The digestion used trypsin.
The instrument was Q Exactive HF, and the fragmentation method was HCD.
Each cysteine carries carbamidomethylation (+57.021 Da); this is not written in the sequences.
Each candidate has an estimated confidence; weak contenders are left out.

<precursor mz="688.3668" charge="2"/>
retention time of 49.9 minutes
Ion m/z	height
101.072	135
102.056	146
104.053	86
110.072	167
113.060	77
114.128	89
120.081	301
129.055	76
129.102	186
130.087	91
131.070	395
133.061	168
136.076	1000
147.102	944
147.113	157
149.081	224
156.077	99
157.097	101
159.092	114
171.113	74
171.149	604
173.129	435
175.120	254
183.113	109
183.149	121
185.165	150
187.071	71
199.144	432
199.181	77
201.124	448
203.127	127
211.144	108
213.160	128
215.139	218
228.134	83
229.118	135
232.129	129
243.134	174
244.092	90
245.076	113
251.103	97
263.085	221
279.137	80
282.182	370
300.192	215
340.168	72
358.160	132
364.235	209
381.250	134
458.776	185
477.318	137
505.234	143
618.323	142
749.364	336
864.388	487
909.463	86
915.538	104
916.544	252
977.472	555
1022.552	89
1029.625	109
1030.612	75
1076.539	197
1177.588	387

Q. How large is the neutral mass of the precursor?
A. Computed: 1374.719 Da. Method: (m/z − 1.00728) × 2.

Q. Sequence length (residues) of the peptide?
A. A total of 12 residues.

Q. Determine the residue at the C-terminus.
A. Arginine (R).

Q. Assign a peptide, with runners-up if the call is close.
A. VVTVIDMITNDR, confident, 99%

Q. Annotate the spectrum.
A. 104.053: immonium M, 171.149: a2, 175.120: y1, 199.144: b2, 282.182: b3-H2O, 300.192: b3, 381.250: b4-H2O, 505.234: y4, 618.323: y5, 749.364: y6, 864.388: y7, 977.472: y8, 1076.539: y9, 1177.588: y10

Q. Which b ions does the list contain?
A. b2 and b3.

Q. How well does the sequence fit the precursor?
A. Since the calculated m/z is 688.3661, the error works out to +1.0 ppm.

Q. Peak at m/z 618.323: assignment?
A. The ion y5 accounts for m/z 618.323: the last 5 residues (ITNDR), charge 1+.

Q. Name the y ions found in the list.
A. y1, y4, y5, y6, y7, y8, y9 and y10.